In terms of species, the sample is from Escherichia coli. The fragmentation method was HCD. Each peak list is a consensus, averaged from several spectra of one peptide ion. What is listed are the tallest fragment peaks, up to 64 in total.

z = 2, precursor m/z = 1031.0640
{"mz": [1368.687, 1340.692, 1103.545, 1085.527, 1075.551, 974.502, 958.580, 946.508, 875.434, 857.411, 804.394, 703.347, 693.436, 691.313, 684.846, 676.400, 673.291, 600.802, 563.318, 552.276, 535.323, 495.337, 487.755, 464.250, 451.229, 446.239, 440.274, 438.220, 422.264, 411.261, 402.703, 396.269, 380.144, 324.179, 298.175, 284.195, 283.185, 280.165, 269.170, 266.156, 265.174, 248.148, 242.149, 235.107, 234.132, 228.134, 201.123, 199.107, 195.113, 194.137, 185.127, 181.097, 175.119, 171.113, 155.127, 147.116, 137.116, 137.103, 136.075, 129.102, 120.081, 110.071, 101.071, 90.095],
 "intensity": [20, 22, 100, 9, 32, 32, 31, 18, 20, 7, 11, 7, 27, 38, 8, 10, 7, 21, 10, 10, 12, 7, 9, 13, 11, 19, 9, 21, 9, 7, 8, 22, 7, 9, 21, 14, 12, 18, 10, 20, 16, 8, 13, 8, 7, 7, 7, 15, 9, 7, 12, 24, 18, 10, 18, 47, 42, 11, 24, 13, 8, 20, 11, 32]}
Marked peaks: 101.071 [Q immonium] | 110.071 [H immonium] | 137.116 [y1-H2O] | 155.127 [y1] | 171.113 [internal AV] | 181.097 [internal PT-H2O] | 185.127 [internal LA] | 195.113 [internal PP] | 199.107 [internal PT] | 201.123 [internal TV] | 242.149 [internal LQ] | 265.174 [y2-H2O] | 266.156 [y2-NH3] | 280.165 [internal PTV-H2O] | 283.185 [y2] | 284.195 [internal LAV] | 298.175 [internal PTV] | 396.269 [y3] | 411.261 [internal PTVL] | 464.250 [internal PPAPT] | 487.755 [b9++] | 495.337 [y4] | 552.276 [b10++] | 563.318 [internal PPAPTV] | 600.802 [b11++] | 684.846 [b13++] | 691.313 [b6] | 693.436 [y6] | 804.394 [b7] | 875.434 [b8] | 946.508 [a9] | 958.580 [y9] | 974.502 [b9] | 1075.551 [a10] | 1085.527 [b10-H2O] | 1103.545 [b10] | 1340.692 [a13] | 1368.687 [b13]
Peptide matches:
* TGNR[Label:13C(6)15N(4)]HDLAVEPPAPTVLQK[Label:13C(6)15N(2)]: 99%
PTMs: a heavy SILAC label on R4 and a heavy SILAC label on K19; Formula: C77[13C]12H147N21[15N]6O28; Monoisotopic mass: 2060.1134 Da; Bonds covered: 11 of 18